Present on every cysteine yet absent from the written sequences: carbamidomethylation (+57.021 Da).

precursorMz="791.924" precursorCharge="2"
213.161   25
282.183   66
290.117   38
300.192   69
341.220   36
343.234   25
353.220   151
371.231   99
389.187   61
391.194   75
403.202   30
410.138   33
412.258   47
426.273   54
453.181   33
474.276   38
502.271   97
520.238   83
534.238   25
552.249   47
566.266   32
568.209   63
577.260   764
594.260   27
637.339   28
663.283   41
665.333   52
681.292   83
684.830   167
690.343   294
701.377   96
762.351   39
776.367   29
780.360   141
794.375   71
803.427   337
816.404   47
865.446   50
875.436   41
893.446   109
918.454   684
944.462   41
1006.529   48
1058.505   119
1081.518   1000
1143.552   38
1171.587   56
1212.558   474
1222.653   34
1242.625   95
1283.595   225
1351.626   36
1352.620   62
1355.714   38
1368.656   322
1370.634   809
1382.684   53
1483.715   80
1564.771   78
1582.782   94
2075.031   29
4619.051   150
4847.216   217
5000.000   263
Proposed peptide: NLIAINQDPLGAMGR [90%]
Mods: none | Monoisotopic mass: 1581.8297 Da | Explained intensity: 7% | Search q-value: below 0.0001 | Residues whose order the peaks leave open: N1-L2, P9-R15
Identified fragments: 341.22 is b3 | 412.26 is b4 | 701.38 is y7 | 816.40 is y8 | 865.45 is b8-NH3 | 944.46 is y9 | 1058.51 is y10 | 1171.59 is y11 | 1242.63 is y12 | 1355.71 is y13
Probable second peptide in the scan: VISAMYDLIGETDR, 2+, precursor 791.89. Ions: 213.16 is b2 | 300.19 is b3 | 371.23 is b4 | 391.19 is y3 | 502.27 is b5 | 520.24 is y4 | 577.26 is y5 | 665.33 is b6 | 690.34 is y6 | 780.36 is b7 | 803.43 is y7 | 893.45 is b8 | 918.45 is y8 | 1006.53 is b9 | 1081.52 is y9 | 1212.56 is y10 | 1283.60 is y11 | 1370.63 is y12 | 1483.72 is y13

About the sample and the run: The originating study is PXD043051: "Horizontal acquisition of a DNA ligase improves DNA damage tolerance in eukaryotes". The sample was taken from Adineta vaga. The sample: material: whole animal soluble protein extract. Enzyme: trypsin. The measurements were made on timsTOF Pro.